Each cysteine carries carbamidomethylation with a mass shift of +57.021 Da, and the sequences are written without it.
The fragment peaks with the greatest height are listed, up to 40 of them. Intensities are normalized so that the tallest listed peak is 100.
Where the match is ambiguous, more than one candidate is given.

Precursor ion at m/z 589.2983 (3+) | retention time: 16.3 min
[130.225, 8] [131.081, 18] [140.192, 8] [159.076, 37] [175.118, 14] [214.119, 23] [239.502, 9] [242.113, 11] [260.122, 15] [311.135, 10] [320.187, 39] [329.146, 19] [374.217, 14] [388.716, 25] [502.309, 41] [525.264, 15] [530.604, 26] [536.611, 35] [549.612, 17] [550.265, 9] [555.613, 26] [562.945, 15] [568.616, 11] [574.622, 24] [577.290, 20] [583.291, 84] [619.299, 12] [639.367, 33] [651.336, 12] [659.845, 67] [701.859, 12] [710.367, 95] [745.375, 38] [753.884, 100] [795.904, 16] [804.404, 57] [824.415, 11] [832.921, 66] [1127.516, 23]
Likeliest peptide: TGTSTGGRQGSHHKQAR (confident)
Elemental formula: C69H116N30O25
Theoretical neutral mass: 1764.8728 Da
Matched intensity: 79%
Bonds covered: 10 of 16
Taxon: Homo sapiens
Precursor neutral mass: 1764.873 Da
Order not fixed by the main ion series: G6-S11, Q15-A16
Interpreted peaks: 753.884 -> y14^2+, 710.367 -> y13^2+, 583.291 -> prec-H2O^3+, 659.845 -> y12^2+, 832.921 -> y16^2+, 804.404 -> y15^2+, 502.309 -> y4, 320.187 -> y5^2+, 745.375 -> y14-NH3^2+, 159.076 -> b2, 536.611 -> y15^3+, 639.367 -> y5, 555.613 -> y16^3+, 388.716 -> y6^2+, 1127.516 -> b12, 329.146 -> b4-H2O, 131.081 -> a2, 260.122 -> b3, 175.118 -> y1, 374.217 -> y3, 701.859 -> y13-NH3^2+, 651.336 -> y12-NH3^2+, 242.113 -> b3-H2O

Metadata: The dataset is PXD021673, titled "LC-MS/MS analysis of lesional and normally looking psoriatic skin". Sample source (organism): Homo sapiens. Label-free proteomics of skin biopsies comparing lesional and normally looking (uninvolved) skin of plaque psoriasis patients with skin of healthy volunteers. Each patient gave a paired lesional and uninvolved biopsy; volunteers gave one biopsy each (5 per group). Differentially expressed proteins were examined for metabolic changes and estrogen-responsive proteins. Punch biopsies homogenised in liquid nitrogen, SDC lysis with TCEP/chloroacetamide, trypsin digestion, SDB-RPS StageTip cleanup; nano-LC on C18 column (55 min gradient), Q Exactive Plus DDA with HCD, label-free MaxQuant quantification. Digestion enzyme: trypsin. Note that fragmentation was by HCD.